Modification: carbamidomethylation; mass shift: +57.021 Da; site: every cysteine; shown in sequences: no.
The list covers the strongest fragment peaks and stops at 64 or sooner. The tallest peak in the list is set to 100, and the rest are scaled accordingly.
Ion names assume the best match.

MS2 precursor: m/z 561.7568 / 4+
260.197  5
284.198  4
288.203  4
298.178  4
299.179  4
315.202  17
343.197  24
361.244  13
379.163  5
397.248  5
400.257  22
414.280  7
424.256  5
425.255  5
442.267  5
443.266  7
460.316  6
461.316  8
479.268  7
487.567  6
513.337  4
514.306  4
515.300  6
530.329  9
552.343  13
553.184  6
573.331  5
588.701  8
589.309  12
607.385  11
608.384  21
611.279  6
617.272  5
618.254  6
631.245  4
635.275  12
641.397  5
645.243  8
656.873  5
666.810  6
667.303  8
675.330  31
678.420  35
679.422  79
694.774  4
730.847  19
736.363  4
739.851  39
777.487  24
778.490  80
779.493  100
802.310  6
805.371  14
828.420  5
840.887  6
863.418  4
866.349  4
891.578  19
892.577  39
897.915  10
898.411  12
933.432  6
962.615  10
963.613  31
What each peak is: b3 (379.163) | y4 (400.257) | y5 (513.337) | b6-H2O (617.272) | b6-NH3 (618.254) | b6 (635.275) | y6 (641.397) | y12-NH3++ (666.810) | y12++ (675.330) | y13-H2O++ (730.847) | y13++ (739.851) | y14++ (805.371) | y15++ (840.887) | y16++ (897.915) | y16++ iso1 (898.411) | y17++ (933.432)
Peptide call: SQYANAMEGDALWQQLPVGK + a calcium ion in place of two protons (+37.947 Da) (site open) - 0.40

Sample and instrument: This one is from Myxococcus xanthus DK 1622. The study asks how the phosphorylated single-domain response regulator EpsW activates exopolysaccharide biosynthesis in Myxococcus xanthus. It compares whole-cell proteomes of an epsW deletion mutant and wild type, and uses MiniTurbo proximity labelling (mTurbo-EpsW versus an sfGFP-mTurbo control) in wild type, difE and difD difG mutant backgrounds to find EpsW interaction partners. Sample conditions: strain: DK1622 background; material: cells. Proteins were digested with trypsin. Fragment spectra were generated by HCD and measured on Orbitrap Exploris 480.